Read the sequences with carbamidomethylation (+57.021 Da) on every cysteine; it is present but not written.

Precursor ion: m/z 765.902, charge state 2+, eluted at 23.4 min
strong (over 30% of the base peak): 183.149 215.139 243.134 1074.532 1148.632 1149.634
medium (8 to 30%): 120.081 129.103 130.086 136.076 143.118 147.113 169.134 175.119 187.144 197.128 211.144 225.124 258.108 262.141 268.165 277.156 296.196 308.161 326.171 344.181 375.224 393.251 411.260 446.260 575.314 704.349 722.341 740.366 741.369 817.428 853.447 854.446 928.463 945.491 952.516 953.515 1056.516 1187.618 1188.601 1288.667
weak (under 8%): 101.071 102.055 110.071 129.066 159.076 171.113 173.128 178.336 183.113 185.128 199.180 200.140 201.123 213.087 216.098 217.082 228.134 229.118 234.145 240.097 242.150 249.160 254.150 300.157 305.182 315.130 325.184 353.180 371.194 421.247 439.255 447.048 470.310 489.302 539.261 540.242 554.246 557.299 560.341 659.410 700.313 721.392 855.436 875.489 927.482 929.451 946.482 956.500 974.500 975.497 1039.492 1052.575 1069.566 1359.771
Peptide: ELTIEQLEEALDK - firm, 99%
Theoretical neutral mass: 1529.7825 Da | Intensity explained: 38% | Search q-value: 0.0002 | From protein: DNA-binding protein (VC_1130, Q9KSX6) | Location: 22-34 | Organism: Vibrio cholerae | Measured neutral mass: 1529.789 Da | Order not fixed by the main ion series: E1-L2
Ion assignments:
  147.113 y1
  262.141 y2
  375.224 y3
  446.260 y4
  704.349 y6
  817.428 y7
  945.491 y8
  1074.532 y9
  1187.618 y10
  1288.667 y11
  243.134 b2
  344.181 b3
  956.500 b8
  129.103 y1-H2O
  130.086 y1-NH3
  557.299 y5-H2O
  927.482 y8-H2O
  928.463 y8-NH3
  1056.516 y9-H2O
  225.124 b2-H2O
  326.171 b3-H2O
  439.255 b4-H2O
  102.055 a1
  215.139 a2
  300.157 ALD internal
  353.180 IEQ-H2O internal
  371.194 IEQ internal
  101.071 imm(Q)
Apparently also in the isolation window: GLPIPVVITVYSDR, charge 2, m/z 764.94; its peaks: b2 171.113, y1 175.119, b3 268.165, y4 540.242, y7 853.447, y8 952.516, y10 1148.632

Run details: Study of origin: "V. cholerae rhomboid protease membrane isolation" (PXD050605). The specimen is from Vibrio cholerae O1 biovar El Tor str. N16961. Recorded for this sample: strain: N16961; material: membrane fraction; fraction: gel band 10. The digestion used trypsin. Tandem mass spectra were obtained on Orbitrap Fusion Lumos.